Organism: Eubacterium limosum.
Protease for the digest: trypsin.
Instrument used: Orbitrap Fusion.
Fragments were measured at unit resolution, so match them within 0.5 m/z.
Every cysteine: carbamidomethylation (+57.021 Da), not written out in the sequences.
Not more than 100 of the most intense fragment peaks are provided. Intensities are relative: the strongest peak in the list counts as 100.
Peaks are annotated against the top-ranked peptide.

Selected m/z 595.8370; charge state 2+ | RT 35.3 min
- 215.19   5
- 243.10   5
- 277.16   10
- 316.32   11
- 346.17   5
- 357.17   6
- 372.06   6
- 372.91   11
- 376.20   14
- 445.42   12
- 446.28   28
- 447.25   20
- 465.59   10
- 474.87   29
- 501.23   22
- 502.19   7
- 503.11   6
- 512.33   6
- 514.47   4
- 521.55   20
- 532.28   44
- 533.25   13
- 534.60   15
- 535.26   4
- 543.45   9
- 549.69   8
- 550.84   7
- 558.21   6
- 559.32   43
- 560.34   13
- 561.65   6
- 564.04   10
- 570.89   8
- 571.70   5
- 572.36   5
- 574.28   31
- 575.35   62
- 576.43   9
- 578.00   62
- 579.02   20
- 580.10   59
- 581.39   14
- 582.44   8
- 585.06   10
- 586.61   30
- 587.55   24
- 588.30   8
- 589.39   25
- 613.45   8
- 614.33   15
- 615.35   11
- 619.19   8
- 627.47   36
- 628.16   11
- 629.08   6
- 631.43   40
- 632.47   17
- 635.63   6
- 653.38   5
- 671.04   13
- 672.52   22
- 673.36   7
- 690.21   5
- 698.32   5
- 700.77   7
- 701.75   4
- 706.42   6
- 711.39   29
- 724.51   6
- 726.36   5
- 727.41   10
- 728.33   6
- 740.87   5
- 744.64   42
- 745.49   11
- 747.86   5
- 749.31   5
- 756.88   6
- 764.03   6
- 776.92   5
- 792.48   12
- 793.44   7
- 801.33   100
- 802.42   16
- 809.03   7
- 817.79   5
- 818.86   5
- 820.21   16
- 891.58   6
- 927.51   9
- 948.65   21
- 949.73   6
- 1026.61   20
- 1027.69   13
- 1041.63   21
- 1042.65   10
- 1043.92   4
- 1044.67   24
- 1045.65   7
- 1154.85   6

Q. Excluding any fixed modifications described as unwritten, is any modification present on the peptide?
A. Nope.

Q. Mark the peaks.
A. 446.28 (y4); 559.32 (y5); 672.52 (y6); 801.33 (y7); 948.65 (y8); 474.87 (y8^2+); 243.10 (b2); 1044.67 (b9); 501.23 (b4-18); 614.33 (b5-18); 727.41 (b6-18); 927.51 (b8-18); 1026.61 (b9-18); 215.19 (a2); 502.19 (b4-18 M+1); 560.34 (y5 M+1); 673.36 (y6 M+1); 728.33 (b6-18 M+1); 802.42 (y7 M+1); 949.73 (y8 M+1); 1027.69 (b9-18 M+1); 1045.65 (b9 M+1)

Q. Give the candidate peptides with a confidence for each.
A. EIFEILEAVK - 0.99

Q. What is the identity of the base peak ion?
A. The signal at m/z 801.33 is annotated y7: the last 7 residues (EILEAVK), charge 1+.

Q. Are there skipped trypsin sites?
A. There are none.

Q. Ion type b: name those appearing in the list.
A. b2 and b9.